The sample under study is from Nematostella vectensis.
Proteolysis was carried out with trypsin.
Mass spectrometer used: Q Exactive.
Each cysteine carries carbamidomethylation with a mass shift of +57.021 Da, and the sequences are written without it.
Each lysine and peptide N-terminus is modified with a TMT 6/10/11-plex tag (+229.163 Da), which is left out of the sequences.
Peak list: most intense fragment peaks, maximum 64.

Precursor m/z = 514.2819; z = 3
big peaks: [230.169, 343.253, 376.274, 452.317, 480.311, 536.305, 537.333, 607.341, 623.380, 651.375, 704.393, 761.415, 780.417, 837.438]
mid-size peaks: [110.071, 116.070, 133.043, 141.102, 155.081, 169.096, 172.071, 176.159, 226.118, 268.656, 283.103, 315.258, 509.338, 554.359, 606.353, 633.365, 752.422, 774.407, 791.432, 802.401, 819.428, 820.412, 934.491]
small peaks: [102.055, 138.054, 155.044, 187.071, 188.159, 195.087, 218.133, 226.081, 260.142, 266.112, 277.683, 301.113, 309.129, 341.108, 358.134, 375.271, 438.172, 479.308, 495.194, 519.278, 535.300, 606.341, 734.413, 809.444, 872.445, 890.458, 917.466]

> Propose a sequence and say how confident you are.
IHGNEGPACK
How sure: 99%

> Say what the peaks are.
536.305 = y2+; 651.375 = b4+; 837.438 = b6+; 607.341 = y3+; 704.393 = y4+; 480.311 = b2+; 376.274 = y1+; 230.169 = whole tag; 537.333 = b3+; 343.253 = b1+; 452.317 = a2+; 780.417 = b5+; 623.380 = a4+; 761.415 = y5+; 752.422 = a5+; 110.071 = Imm-H; 819.428 = b6-H2O+; 141.102 = internal PA-CO; 315.258 = a1+; 169.096 = internal PA; 155.081 = internal GP; 934.491 = b7+; 820.412 = b6-NH3+; 509.338 = a3+; 268.656 = y2++; 133.043 = Imm-C(cam); 283.103 = internal GNE-H2O; 172.071 = internal GN; 226.118 = internal GPA; 633.365 = b4-H2O+; 102.055 = Imm-E; 187.071 = internal EG; 917.466 = b7-NH3+; 195.087 = internal HG; 301.113 = internal GNE; 872.445 = y6-H2O+; 890.458 = y6+; 260.142 = y2-NH3++; 519.278 = y2-NH3+; 309.129 = internal HGN; 809.444 = a6+; 438.172 = internal HGNE; 358.134 = internal GNEG

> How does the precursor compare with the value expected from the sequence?
Computed m/z 514.2817, giving +0.3 ppm error.

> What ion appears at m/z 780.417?
The m/z 780.417 peak is b5+, meaning the first 5 residues (IHGNE), charge 1+.

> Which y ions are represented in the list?
y1, y2, y3, y4, y5 and y6.